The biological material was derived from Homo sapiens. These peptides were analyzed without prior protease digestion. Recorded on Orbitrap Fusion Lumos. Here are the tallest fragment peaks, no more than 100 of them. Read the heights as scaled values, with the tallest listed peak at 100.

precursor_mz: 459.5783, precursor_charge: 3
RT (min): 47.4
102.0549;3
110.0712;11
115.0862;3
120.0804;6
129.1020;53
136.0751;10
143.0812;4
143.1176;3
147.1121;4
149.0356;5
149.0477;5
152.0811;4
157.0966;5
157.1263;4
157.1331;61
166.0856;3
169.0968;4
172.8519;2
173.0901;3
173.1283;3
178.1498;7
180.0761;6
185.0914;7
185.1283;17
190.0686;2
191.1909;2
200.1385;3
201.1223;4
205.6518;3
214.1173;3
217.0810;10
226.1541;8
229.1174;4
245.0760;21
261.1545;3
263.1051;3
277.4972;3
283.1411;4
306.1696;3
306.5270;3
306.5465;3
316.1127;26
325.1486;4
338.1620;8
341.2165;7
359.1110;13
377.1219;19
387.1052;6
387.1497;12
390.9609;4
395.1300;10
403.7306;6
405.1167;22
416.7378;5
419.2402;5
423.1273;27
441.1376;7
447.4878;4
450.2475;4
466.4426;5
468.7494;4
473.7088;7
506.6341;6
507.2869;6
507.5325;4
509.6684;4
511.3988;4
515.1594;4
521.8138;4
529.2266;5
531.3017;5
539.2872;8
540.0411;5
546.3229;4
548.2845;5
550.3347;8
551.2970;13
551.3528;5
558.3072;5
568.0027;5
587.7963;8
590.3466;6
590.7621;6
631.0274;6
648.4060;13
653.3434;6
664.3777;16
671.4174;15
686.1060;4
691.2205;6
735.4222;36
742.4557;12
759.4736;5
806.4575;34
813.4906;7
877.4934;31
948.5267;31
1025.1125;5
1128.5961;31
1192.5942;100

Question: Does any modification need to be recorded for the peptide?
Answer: Reportable modification: yes; oxidation on M12.

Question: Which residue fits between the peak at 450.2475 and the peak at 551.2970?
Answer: They sit 101.0495 apart, and that matches threonine (T) (residue mass 101.0477).

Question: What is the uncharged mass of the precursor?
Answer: 1375.713 Da [(m/z − 1.00728) × 3].

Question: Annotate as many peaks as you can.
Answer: 147.1121 y1, 450.2475 y3, 551.2970 y4, 664.3777 y5, 735.4222 y6, 806.4575 y7, 403.7306 y7^2+, 877.4934 y8, 948.5267 y9, 539.2872 y10^2+, 1192.5942 y11, 653.3434 y12^2+, 185.1283 b2, 129.1020 y1-H2O, 671.4174 y6-CH4SO, 742.4557 y7-CH4SO, 813.4906 y8-CH4SO, 507.2869 y10-CH4SO^2+, 1128.5961 y11-CH4SO, 587.7963 y11-H2O^2+, 157.1331 a2, 214.1173 AAA internal, 316.1127 DEA internal, 387.1497 DEAA internal, 102.0549 immonium E

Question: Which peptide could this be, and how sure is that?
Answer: ALDEAAAALTRM[Oxidation]K
Estimated probability: 0.99
Close rivals: -

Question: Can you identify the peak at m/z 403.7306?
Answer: Ion: y7^2+. m/z: 403.7306. Corresponds to the last 7 residues (AALTRMK), charge 2+.